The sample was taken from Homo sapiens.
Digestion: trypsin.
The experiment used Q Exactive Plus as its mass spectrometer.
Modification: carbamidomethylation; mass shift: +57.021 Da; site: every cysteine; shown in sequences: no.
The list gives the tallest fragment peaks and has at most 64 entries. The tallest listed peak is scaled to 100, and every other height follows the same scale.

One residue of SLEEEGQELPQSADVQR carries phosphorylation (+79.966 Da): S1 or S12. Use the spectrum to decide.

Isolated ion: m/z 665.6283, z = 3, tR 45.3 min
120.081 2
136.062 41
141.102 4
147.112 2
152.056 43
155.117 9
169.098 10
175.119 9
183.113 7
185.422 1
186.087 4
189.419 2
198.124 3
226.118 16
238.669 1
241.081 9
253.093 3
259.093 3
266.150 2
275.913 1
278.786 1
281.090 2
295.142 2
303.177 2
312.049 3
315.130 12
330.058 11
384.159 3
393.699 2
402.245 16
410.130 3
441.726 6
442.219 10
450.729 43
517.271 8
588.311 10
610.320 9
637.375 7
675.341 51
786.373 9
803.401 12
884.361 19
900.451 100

Checked against y8 2+ at 450.729, y6 at 675.341 and y8 at 900.451: S1 fits, no fit for S12. S[Phospho]LEEEGQELPQSADVQR, modified at S1.

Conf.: 99%
Peaks accounted for:
- y1, 175.119
- y2, 303.177
- y3, 402.245
- y4, 517.271
- y5, 588.311
- y6, 675.341
- y7, 803.401
- y8, 900.451
- y8 2+, 450.729
- b2, 281.090
- b3, 410.130
- y7-NH3, 786.373
- y8-H2O 2+, 441.726
- y8-NH3 2+, 442.219
- b2-H3PO4, 183.113
- b8-H3PO4, 884.361
- a2, 253.093
- internal GQ, 186.087
- internal PQ-CO, 198.124
- internal PQ, 226.118
- internal EE-H2O, 241.081
- internal EE, 259.093
- internal EGQ, 315.130